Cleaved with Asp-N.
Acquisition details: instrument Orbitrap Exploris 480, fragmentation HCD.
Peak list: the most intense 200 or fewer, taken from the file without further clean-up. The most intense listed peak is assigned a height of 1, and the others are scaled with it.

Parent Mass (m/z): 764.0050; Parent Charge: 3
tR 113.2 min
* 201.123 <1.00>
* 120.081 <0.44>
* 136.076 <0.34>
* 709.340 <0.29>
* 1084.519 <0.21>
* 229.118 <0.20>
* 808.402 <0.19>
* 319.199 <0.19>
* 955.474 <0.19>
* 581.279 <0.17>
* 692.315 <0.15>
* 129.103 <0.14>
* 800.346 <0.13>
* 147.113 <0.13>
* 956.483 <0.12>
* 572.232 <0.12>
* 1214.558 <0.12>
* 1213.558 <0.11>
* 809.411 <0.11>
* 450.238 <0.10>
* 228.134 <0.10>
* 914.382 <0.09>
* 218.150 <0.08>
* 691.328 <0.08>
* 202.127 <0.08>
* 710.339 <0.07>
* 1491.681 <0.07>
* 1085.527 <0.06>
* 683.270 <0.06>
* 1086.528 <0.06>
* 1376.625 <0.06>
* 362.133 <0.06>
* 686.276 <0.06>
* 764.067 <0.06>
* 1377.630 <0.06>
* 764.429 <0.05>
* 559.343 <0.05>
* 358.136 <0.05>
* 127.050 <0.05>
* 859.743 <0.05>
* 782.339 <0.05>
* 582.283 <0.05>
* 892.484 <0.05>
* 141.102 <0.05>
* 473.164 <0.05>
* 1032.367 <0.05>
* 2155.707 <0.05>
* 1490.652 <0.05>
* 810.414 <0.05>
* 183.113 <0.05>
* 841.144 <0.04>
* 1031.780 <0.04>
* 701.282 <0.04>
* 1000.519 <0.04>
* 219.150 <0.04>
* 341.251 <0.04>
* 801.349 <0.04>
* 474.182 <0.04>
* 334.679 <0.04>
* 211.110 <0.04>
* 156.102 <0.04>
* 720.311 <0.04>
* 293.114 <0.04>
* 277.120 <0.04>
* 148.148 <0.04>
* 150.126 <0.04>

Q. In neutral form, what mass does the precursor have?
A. 2288.993 Da, from (m/z − 1.00728) × 3.

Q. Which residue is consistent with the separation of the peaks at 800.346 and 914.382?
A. The spacing comes out at 114.036. That corresponds to asparagine (N), residue mass 114.043.

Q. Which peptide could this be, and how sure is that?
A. DIDGDGQVNYEEFVQMMTAK
Est. probability: 0.99

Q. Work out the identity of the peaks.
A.
a2	201.123
F immonium	120.081
Y immonium	136.076
y6	709.340
y9	1084.519
b2	229.118
y7	808.402
y3	319.199
y8	955.474
y5	581.279
y6-NH3	692.315
y1-H2O	129.103
b8	800.346
y1	147.113
y8 iso1	956.483
y10 iso1	1214.558
y10	1213.558
y7 iso1	809.411
y4	450.238
int(QV)	228.134
b9	914.382
y2	218.150
y6-H2O	691.328
a2 iso1	202.127
y6 iso1	710.339
y9 iso1	1085.527
b7-H2O	683.270
y9 iso2	1086.528
y11	1376.625
y11 iso1	1377.630
int(GDGQ)	358.136
b8-H2O	782.339
y5 iso1	582.283
y12	1490.652
y7 iso2	810.414
b7	701.282
b8 iso1	801.349
b2-H2O	211.110
int(YE)	293.114
int(EF)	277.120

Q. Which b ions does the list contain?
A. b2, b7, b8 and b9.

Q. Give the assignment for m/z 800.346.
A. m/z: 800.346 | Ion: b8 | Description: the first 8 residues (DIDGDGQV), charge 1+